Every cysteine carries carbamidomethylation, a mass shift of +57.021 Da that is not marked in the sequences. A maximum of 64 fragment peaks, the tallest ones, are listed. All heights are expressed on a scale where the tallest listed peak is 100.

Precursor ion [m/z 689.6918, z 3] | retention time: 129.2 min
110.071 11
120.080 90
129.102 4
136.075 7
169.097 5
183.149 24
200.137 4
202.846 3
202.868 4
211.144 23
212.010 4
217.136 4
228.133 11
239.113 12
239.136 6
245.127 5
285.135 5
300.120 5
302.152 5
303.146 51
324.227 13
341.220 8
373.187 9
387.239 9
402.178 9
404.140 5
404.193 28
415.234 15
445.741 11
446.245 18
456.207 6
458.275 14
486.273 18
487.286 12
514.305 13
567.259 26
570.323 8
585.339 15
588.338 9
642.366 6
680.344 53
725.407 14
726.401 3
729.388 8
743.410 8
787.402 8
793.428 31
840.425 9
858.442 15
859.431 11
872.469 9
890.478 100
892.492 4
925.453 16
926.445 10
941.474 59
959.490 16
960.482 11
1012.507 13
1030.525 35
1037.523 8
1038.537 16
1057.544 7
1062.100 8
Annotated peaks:
| m/z | ion |
|---|---|
| 303.146 | y2+ |
| 404.193 | y3+ |
| 567.259 | y4+ |
| 680.344 | y5+ |
| 793.428 | y6+ |
| 890.478 | y7+ |
| 445.741 | y7++ |
| 169.097 | b2+ |
| 373.187 | b4+ |
| 486.273 | b5+ |
| 585.339 | b6+ |
| 642.366 | b7+ |
| 729.388 | b8+ |
| 858.442 | b9+ |
| 959.490 | b10+ |
| 1030.525 | b11+ |
| 285.135 | y2-H2O+ |
| 872.469 | y7-H2O+ |
| 840.425 | b9-H2O+ |
| 941.474 | b10-H2O+ |
| 1012.507 | b11-H2O+ |
| 458.275 | a5+ |
| 183.149 | internal PL-CO |
| 211.144 | internal PL |
| 217.136 | internal PF-CO |
| 239.113 | internal TH |
| 245.127 | internal PF |
| 302.152 | internal PFG |
| 324.227 | internal PLL |
| 402.178 | internal YTH |
| 415.234 | internal PFGI |
| 514.305 | internal PFGIV |
| 588.338 | internal PLLYT |
| 110.071 | imm. H |
| 120.080 | imm. F |
| 136.075 | imm. Y |
ID: APFGIVGSETAFPLLYTHF (confidence 99%)
Formula: C101H143N21O26; Calculated monoisotopic mass: 2066.0513 Da; Explained intensity: 77%; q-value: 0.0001; Taxon: Staphylococcus aureus; Peptide ends: one end was not made by the enzyme; Order not fixed by the main ion series: A1-P2, F3-G4, H18-F19

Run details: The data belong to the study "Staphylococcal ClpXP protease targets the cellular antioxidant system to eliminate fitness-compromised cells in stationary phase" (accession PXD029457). Origin (species): Staphylococcus aureus. Proteolysis: trypsin. Acquisition was done on Orbitrap Fusion Lumos.